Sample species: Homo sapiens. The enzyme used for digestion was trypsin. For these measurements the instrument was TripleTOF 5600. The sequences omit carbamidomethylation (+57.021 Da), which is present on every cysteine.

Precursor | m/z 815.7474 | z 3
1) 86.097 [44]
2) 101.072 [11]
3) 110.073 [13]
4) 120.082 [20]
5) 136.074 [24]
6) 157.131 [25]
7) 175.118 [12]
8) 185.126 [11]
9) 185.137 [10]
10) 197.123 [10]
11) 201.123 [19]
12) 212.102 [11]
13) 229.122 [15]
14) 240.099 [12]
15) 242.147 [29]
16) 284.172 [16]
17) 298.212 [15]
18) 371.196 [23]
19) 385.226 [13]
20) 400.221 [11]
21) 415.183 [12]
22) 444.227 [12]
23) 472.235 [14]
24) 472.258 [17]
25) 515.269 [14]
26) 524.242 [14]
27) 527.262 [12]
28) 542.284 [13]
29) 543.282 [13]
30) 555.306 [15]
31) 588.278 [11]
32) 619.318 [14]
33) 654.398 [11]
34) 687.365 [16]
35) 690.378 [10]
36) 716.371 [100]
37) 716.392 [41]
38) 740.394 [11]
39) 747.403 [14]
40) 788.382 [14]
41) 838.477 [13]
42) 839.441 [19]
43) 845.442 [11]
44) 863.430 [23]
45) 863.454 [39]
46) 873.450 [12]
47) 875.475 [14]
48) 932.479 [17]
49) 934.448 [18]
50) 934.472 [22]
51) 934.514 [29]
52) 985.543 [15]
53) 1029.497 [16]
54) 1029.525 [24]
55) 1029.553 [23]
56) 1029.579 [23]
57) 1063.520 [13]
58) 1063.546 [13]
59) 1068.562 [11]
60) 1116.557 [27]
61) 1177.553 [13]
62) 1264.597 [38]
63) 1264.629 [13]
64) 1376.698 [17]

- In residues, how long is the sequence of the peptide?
  Its length is 22 residues.

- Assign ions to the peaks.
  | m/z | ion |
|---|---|
| 284.172 | y2 +HK |
| 385.226 | y3 +T |
| 472.258 | y4 +S |
| 619.318 | y5 +F |
| 716.371 | y6 +P |
| 863.430 | y7 +F |
| 934.472 | y8 +A |
| 1063.520 | y9 +E |
| 1177.553 | y10 +N |
| 1264.597 | y11 +S |
| 185.126 | b2 +AI |
| 298.212 | b3 +L |
| 555.306 | b5 +QE |
| 1068.562 | b10 |
| 845.442 | y7-H2O |
| 157.131 | a2 |
| 415.183 | LDAD internal |
| 86.097 | imm L/I |
| 101.072 | imm Q |
| 110.073 | imm H |
| 120.082 | imm F |

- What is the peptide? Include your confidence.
  1. AILQEVLDADLSNEAFPFSTHK	99%

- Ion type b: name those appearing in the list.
  b2, b3, b5 and b10.

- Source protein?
  Sarcosine dehydrogenase, mitochondrial (SARDH, Q9UL12), residues 692 to 713.

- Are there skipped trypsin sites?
  No site was missed.